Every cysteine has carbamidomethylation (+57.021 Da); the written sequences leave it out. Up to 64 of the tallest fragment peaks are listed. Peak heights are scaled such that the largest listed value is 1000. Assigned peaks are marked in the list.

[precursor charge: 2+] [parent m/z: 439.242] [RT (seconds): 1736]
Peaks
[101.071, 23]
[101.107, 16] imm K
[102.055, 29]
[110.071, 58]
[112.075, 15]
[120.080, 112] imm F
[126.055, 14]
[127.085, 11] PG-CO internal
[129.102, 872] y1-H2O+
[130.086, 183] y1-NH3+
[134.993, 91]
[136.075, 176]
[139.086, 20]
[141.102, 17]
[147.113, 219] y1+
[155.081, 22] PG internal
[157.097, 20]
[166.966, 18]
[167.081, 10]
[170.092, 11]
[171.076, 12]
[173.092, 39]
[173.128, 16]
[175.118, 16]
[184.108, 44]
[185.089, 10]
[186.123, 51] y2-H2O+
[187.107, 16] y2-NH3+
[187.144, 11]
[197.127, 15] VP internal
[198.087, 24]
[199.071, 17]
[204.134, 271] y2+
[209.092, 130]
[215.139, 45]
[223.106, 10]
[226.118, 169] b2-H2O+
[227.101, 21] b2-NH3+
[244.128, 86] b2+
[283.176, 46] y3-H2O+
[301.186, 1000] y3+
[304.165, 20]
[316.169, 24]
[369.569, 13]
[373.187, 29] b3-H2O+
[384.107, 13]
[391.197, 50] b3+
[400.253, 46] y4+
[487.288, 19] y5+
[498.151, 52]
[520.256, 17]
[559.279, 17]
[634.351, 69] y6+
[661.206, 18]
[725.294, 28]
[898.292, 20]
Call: DKFSVPGK (confident, 99%)
Mods: none
Theoretical neutral mass: 876.4705 Da
Matched intensity: 75%
Source protein: ABC transmembrane type-1 domain-containing protein (HMPREF9195_01700, A0AA87NKM7)
Location: 72-79

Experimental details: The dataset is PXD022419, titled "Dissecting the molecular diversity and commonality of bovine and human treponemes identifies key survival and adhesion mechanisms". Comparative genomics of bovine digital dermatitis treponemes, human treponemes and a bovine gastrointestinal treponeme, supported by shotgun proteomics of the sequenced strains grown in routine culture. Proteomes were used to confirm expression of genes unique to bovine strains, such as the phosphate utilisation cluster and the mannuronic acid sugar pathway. Sample conditions: material: cell pellet. The proteins had been digested by trypsin. The experiment used Q Exactive as its mass spectrometer.